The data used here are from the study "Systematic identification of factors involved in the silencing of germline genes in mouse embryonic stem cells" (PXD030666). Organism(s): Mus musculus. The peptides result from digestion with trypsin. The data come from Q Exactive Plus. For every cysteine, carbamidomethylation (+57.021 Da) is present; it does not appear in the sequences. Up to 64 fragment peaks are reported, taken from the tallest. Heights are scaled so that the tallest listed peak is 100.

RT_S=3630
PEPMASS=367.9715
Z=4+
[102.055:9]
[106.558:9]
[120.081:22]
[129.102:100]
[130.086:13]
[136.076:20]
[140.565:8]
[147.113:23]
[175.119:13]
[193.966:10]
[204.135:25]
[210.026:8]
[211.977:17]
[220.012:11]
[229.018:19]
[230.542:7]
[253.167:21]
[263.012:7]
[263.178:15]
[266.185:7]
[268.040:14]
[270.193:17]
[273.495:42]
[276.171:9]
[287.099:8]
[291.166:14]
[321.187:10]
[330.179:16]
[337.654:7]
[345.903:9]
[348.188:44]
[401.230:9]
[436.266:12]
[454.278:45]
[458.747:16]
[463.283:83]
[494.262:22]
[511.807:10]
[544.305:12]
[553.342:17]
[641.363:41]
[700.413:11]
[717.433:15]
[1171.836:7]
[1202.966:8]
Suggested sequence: IRPSVFKPPVGSGK (99%)
Mass error: +0.5 ppm | Source protein: NEDD4-binding protein 3 (N4bp3, Q8C7U1) | Species: Mus musculus | Order not fixed by the main ion series: I1-R2, P3-S4
Annotated peaks:
129.102  y1-H2O
463.283  b8++
454.278  b4
348.188  y4
641.363  y7
204.135  y2
147.113  y1
120.081  Imm-F
253.167  b2-NH3
270.193  b2
553.342  b5
330.179  y4-H2O
291.166  y3
175.119  b3-H2O++
130.086  y1-NH3
436.266  b4-H2O
544.305  y6
700.413  b6
321.187  y7++
511.807  b9++
276.171  int(FK)